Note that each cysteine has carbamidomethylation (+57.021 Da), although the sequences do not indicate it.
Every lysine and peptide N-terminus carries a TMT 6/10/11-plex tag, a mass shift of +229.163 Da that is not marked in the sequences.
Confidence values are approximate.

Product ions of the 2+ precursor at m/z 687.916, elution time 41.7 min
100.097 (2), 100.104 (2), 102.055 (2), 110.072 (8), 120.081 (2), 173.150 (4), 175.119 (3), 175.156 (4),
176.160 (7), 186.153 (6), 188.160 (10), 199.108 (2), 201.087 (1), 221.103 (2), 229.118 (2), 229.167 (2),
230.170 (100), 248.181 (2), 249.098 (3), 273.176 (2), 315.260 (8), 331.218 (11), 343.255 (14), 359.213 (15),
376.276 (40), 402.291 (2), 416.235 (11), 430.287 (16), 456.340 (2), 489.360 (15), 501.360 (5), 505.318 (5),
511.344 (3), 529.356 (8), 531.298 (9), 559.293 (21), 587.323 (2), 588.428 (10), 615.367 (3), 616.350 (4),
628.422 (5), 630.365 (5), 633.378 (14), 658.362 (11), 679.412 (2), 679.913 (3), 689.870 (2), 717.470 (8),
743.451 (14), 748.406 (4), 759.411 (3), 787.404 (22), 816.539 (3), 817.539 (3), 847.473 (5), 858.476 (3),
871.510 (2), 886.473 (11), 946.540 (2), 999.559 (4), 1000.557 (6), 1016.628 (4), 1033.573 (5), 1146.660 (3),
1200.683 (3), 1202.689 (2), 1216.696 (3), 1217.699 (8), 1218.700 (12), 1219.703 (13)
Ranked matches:
* EGE(+14.02)VEVLK [probable]
PTMs: methylation on E3 | Formula: C56[13C]8H109N11[15N]2O19 | Intensity explained: 56% | Bond coverage: 7 of 7 | Protein match: Caveolae-associated protein 1 (Cavin1, O54724) | Location: 332-339 | Protein's organism: Mus musculus | Order not fixed by the main ion series: none
Assigned peaks: imm(E) at 102.06; tag ion at 230.17; a1 at 331.22; b1 at 359.21; y1 at 376.28; b2 at 416.24; y2 at 489.36; a3 at 531.30; b3 at 559.29; y3 at 588.43; a4 at 630.37; b4 at 658.36; y4 at 717.47; a5 at 759.41; b5 at 787.40; y5 at 816.54; y5 isotope at 817.54; a6 at 858.48; b6 at 886.47; b7 at 999.56; y7 at 1016.63

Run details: The biological material was derived from Mus musculus. The sample: strain: C57BL/6 background; material: tibialis anterior muscle; health: mixed: healthy and Duchenne muscular dystrophy models; multiplexed genotypes: wild type, mdx, mdx52 (3 mice each); fraction: IEF fraction 47. The peptides result from digestion with trypsin. Data were collected with HCD fragmentation on Q Exactive.